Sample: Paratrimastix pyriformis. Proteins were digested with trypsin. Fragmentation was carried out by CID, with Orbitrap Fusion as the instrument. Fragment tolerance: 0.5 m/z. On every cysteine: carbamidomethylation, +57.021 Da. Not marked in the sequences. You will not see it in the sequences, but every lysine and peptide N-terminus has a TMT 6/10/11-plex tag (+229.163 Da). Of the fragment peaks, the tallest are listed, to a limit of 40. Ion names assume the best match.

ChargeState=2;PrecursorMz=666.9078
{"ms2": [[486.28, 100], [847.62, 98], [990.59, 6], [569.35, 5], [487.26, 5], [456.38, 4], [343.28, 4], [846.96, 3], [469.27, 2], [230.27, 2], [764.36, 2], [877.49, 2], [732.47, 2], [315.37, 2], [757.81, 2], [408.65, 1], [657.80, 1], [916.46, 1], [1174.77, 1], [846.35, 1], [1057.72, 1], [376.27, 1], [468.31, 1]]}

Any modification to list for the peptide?
No, there is none to report.

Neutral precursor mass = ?
M = (m/z − 1.00728) × 2 = 1331.801 Da.

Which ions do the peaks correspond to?
486.28,y4
764.36,y6 +YD
877.49,y7 +I
990.59,y8 +L
343.28,b1 +I
456.38,b2 +L
569.35,b3 +I
732.47,b4 +Y
847.62,b5 +D
1057.72,b7 +PL
468.31,y4-H2O
469.27,y4-NH3
487.26,y4+i

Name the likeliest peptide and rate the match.
ILIYDPLTR [confident]

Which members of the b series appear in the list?
b1, b2, b3, b4, b5 and b7.